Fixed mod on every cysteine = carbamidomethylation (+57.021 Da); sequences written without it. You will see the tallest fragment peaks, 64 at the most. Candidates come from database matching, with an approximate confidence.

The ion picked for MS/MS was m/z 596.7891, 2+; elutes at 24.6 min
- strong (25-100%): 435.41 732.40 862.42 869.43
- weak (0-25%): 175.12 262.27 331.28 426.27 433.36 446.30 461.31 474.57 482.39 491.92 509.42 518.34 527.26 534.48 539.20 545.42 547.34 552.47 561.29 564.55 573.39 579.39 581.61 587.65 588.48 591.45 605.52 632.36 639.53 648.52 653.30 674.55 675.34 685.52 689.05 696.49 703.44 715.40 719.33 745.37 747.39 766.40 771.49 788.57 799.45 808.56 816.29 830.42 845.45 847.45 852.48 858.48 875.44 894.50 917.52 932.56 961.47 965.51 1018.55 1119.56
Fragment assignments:
mz,ion
175.12,y1
331.28,y3
446.30,y4
561.29,y5
675.34,y6
732.40,y7
869.43,y8
435.41,y8 2+
491.92,y9 2+
461.31,b4
518.34,b5
632.36,b6
747.39,b7
862.42,b8
961.47,b9
1018.55,b10
715.40,y7-NH3
852.48,y8-NH3
965.51,y9-NH3
845.45,b8-NH3
433.36,a4
587.65,prec-H2O 2+
Rank 1: [Gln->pyro-Glu]-QVIHGNDDVGR - 99%
Molecular formula: C49H77N17O18; Theoretical neutral mass: 1191.5632 Da; Mass error: +0.3 ppm; Neutral mass: 1191.564 Da; Residues whose order the peaks leave open: Q1-V2

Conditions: The study cultivates the Antarctic nanohaloarchaeon Candidatus Nanohaloarchaeum antarcticus and shows it depends on the haloarchaeal host Halorubrum lacusprofundi. Proteomics of an enrichment co-culture rich in the nanohaloarchaeon assessed its metabolic pathways and the very large SPEARE protein. Protein from one culture was separated by gel electrophoresis into molecular-weight slices, and each slice was analysed. Recorded for this sample: run type: fraction series; organism: Candidatus Nanohaloarchaeum antarcticus with Halorubrum lacusprofundi (enrichment co-culture); material: cells (whole cell protein extract); extract: SDS-PAGE gel slice, in-gel trypsin digest; fraction: gel slice below 52 kDa. Proteins were subjected to digestion with trypsin. MS used: Orbitrap Fusion Lumos. Expect fragment mass errors of up to 0.5 m/z.